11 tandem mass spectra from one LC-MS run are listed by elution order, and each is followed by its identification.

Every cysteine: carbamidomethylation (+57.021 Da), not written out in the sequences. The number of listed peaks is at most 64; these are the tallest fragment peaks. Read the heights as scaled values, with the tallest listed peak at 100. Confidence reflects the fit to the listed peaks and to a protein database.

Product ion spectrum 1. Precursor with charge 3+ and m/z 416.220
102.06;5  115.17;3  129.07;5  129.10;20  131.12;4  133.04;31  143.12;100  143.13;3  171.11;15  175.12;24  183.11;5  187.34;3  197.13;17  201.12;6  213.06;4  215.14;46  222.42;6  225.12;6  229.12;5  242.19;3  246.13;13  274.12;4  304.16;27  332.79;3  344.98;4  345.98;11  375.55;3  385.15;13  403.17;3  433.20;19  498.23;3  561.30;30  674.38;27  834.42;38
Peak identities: 175.12 is y(1) | 304.16 is y(2) | 433.20 is y(3) | 561.30 is y(4) | 674.38 is y(5) | 834.42 is y(6) | 171.11 is b(2) | 143.12 is a(2) | 201.12 is int(VE-CO) | 229.12 is int(VE) | 242.19 is int(LK) | 246.13 is int(IC-CO) | 274.12 is int(IC) | 385.15 is int(EIC-H2O) | 403.17 is int(EIC) | 102.06 is E immonium | 133.04 is C(cam) immonium
Top candidate: AVEICLKEER
Probability correct: 99%
Calculated mass: 1245.6387 Da
Bond coverage: 7 of 9
Residues whose order the peaks leave open: A1-V2, E3-I4

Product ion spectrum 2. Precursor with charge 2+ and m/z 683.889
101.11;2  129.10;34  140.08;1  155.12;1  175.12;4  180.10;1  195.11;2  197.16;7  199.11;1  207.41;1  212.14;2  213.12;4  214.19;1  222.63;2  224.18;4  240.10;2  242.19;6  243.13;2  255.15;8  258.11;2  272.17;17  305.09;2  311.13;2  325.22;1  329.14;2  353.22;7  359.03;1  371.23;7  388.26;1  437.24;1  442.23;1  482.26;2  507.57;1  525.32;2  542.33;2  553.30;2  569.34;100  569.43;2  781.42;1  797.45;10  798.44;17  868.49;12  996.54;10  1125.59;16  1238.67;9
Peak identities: 175.12 is y(1) | 272.17 is y(2) | 569.34 is y(5) | 797.45 is y(7) | 868.49 is y(8) | 1125.59 is y(10) | 1238.67 is y(11) | 242.19 is b(2) | 371.23 is b(3) | 798.44 is b(7) | 996.54 is b(9) | 255.15 is y(2)-NH3 | 224.18 is b(2)-H2O | 353.22 is b(3)-H2O | 482.26 is b(4)-NH3 | 553.30 is b(5)-NH3 | 781.42 is b(7)-NH3 | 101.11 is a(1) | 214.19 is a(2) | 199.11 is int(PT) | 240.10 is int(EQ-H2O) | 243.13 is int(LE) | 258.11 is int(EQ) | 311.13 is int(EQA-H2O) | 329.14 is int(EQA) | 442.23 is int(LEQA)
Top candidate: KLEQALDPTVPR
Probability correct: 99%
Calculated mass: 1365.7616 Da
Bond coverage: 9 of 11
Residues whose order the peaks leave open: L6-D7, P8-T9

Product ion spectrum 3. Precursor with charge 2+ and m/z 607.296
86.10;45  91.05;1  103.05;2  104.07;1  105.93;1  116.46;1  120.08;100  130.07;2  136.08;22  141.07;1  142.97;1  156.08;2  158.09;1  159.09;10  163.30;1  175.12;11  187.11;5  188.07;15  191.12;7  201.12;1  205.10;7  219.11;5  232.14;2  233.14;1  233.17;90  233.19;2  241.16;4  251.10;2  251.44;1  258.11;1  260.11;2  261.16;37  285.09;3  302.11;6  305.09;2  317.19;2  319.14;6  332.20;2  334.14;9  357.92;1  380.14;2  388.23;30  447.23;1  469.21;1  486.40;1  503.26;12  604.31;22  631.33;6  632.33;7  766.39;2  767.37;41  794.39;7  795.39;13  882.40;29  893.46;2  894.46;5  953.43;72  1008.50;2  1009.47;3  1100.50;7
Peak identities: 175.12 is y(1) | 317.19 is y(3) | 388.23 is y(4) | 503.26 is y(5) | 604.31 is y(6) | 767.37 is y(7) | 882.40 is y(8) | 953.43 is y(9) | 1100.50 is y(10) | 261.16 is b(2) | 332.20 is b(3) | 447.23 is b(4) | 158.09 is y(1)-NH3 | 233.17 is a(2) | 191.12 is int(FA-CO) | 219.11 is int(FA) | 258.11 is int(DAA) | 334.14 is int(FAD) | 380.14 is int(DYT) | 86.10 is L/I immonium | 120.08 is F immonium | 136.08 is Y immonium
Top candidate: LFADYTDAAAR
Probability correct: 99%
Calculated mass: 1212.5775 Da
Bond coverage: 9 of 10
Residues whose order the peaks leave open: none

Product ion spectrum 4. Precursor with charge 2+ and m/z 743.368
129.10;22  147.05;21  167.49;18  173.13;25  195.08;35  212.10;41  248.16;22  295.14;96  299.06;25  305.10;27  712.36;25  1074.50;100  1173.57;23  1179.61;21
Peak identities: 248.16 is y(2) | 712.36 is y(6) | 1074.50 is y(9) | 1173.57 is y(10) | 212.10 is b(2) | 129.10 is y(1)-H2O | 195.08 is b(2)-NH3 | 295.14 is b(3)-H2O
Top candidate: NPTVSFQSETFTK
Probability correct: 90%
Calculated mass: 1484.7147 Da
Bond coverage: 5 of 12
Residues whose order the peaks leave open: N1-P2, S5-Q7, S8-F11, T12-K13

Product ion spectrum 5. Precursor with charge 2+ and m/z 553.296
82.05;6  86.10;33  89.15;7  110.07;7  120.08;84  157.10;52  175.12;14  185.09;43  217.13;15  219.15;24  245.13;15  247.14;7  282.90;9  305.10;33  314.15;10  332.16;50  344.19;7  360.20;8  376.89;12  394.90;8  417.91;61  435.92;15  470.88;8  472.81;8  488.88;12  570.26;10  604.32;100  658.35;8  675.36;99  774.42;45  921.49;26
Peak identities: 175.12 is y(1) | 360.20 is y(3) | 604.32 is y(5) | 675.36 is y(6) | 774.42 is y(7) | 921.49 is y(8) | 185.09 is b(2) | 332.16 is b(3) | 314.15 is b(3)-H2O | 157.10 is a(2) | 217.13 is int(PF-CO) | 219.15 is int(FV-CO) | 245.13 is int(PF) | 247.14 is int(FV) | 344.19 is int(PFV) | 120.08 is F immonium
Top candidate: SPFVAPFGQR
Probability correct: 99%
Calculated mass: 1104.5716 Da
Bond coverage: 6 of 9
Residues whose order the peaks leave open: S1-P2, P6-F7, G8-Q9

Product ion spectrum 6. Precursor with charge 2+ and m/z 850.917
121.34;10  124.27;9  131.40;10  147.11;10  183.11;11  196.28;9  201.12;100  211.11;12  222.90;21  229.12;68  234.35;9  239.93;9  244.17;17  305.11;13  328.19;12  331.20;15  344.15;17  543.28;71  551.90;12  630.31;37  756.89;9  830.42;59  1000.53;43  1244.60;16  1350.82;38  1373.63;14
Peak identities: 147.11 is y(1) | 244.17 is y(2) | 331.20 is y(3) | 543.28 is y(5) | 630.31 is y(6) | 830.42 is y(8) | 1000.53 is y(10) | 1244.60 is y(12) | 229.12 is b(2) | 328.19 is b(3) | 211.11 is b(2)-H2O | 201.12 is a(2) | 344.15 is int(VED)
Top candidate: EVVEDEGISLSPDSPK
Probability correct: 99%
Calculated mass: 1699.8152 Da
Bond coverage: 10 of 15
Residues whose order the peaks leave open: E1-V2, D5-E6, G7-I8, S9-L10, P12-D13

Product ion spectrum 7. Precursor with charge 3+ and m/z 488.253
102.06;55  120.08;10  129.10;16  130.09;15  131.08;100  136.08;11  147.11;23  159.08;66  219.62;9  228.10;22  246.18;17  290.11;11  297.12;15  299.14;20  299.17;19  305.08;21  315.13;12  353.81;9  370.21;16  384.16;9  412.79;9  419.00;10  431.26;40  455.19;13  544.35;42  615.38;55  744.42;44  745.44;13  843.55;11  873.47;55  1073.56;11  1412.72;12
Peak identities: 147.11 is y(1) | 246.18 is y(2) | 431.26 is y(4) | 544.35 is y(5) | 615.38 is y(6) | 744.42 is y(7) | 873.47 is y(8) | 159.08 is b(2) | 129.10 is y(1)-H2O | 130.09 is y(1)-NH3 | 228.10 is b(3)-H2O | 299.14 is b(4)-H2O | 131.08 is a(2) | 299.17 is int(ALN) | 370.21 is int(ALNA) | 102.06 is E immonium
Top candidate: SASASSVEEALNAVK
Probability correct: 99%
Calculated mass: 1461.7311 Da
Bond coverage: 8 of 14
Residues whose order the peaks leave open: S1-A2, S3-V7, N12-A13

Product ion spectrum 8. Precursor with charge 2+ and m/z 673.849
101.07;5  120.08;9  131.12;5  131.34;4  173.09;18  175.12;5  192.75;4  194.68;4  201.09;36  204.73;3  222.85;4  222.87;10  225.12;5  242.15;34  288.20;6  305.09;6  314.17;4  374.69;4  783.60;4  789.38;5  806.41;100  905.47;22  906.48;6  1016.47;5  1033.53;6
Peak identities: 175.12 is y(1) | 288.20 is y(2) | 806.41 is y(6) | 905.47 is y(7) | 1033.53 is y(8) | 201.09 is b(2) | 314.17 is b(3) | 789.38 is y(6)-NH3 | 173.09 is a(2) | 242.15 is int(LQ) | 101.07 is Q immonium
Top candidate: AELQVPYEELR
Probability correct: 99%
Calculated mass: 1345.6878 Da
Bond coverage: 6 of 10
Residues whose order the peaks leave open: A1-E2, P6-E9

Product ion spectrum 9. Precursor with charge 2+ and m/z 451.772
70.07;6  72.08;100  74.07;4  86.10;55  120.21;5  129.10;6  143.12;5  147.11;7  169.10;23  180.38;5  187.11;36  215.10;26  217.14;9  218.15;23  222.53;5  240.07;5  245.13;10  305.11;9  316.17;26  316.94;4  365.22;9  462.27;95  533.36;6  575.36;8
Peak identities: 147.11 is y(1) | 218.15 is y(2) | 365.22 is y(3) | 462.27 is y(4) | 575.36 is y(5) | 215.10 is b(2) | 129.10 is y(1)-H2O | 187.11 is a(2) | 217.14 is int(PF-CO) | 245.13 is int(PF) | 316.17 is int(PFA) | 70.07 is P immonium | 72.08 is V immonium | 86.10 is L/I immonium
Top candidate: VDLLPFAK
Probability correct: 99%
Calculated mass: 901.5273 Da
Bond coverage: 6 of 7
Residues whose order the peaks leave open: V1-D2

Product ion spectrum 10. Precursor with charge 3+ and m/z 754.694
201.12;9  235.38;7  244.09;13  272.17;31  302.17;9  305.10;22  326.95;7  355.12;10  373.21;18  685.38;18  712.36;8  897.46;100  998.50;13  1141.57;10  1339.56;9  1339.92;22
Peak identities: 272.17 is y(2) | 685.38 is y(5) | 897.46 is y(7) | 998.50 is y(8) | 302.17 is b(3) | 373.21 is b(4) | 712.36 is b(7)-H2O | 201.12 is int(SI) | 244.09 is int(QD)
Top candidate: TSIAIDEQDQYTPDNWLPR
Probability correct: 90%
Calculated mass: 2261.0600 Da
Bond coverage: 6 of 18
Residues whose order the peaks leave open: T1-I3, I5-Y11, P13-D14, N15-L17, P18-R19

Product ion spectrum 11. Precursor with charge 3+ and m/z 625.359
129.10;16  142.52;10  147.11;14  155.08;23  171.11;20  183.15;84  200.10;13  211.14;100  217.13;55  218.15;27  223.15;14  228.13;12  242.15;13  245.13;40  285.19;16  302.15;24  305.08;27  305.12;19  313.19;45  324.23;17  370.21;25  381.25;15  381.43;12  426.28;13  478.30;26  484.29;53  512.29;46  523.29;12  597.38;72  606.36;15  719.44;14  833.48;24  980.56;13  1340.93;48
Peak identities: 147.11 is y(1) | 218.15 is y(2) | 478.30 is y(4) | 606.36 is y(5) | 719.44 is y(6) | 833.48 is y(7) | 980.56 is y(8) | 171.11 is b(2) | 242.15 is b(3) | 313.19 is b(4) | 426.28 is b(5) | 129.10 is y(1)-H2O | 523.29 is b(6)-NH3 | 285.19 is a(4) | 200.10 is int(GAA) | 302.15 is int(GPF) | 370.21 is int(AALN)
Top candidate: IGAALNVTGPFNIQFIAK
Probability correct: 99%
Calculated mass: 1873.0462 Da
Bond coverage: 11 of 17
Residues whose order the peaks leave open: I1-G2, N6-P10, F15-I16

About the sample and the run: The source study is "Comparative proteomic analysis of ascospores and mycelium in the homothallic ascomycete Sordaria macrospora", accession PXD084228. Sample source (organism): Sordaria macrospora. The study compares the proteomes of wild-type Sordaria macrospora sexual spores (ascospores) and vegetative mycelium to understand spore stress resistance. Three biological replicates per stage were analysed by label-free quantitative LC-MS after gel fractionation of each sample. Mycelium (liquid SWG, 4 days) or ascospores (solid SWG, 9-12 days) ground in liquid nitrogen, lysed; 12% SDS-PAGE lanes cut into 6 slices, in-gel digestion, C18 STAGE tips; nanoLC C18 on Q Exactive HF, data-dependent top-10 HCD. Recorded for this sample: genotype: wild type; medium: SWG medium. Proteins were proteolysed with trypsin. Measured on Q Exactive HF (HCD).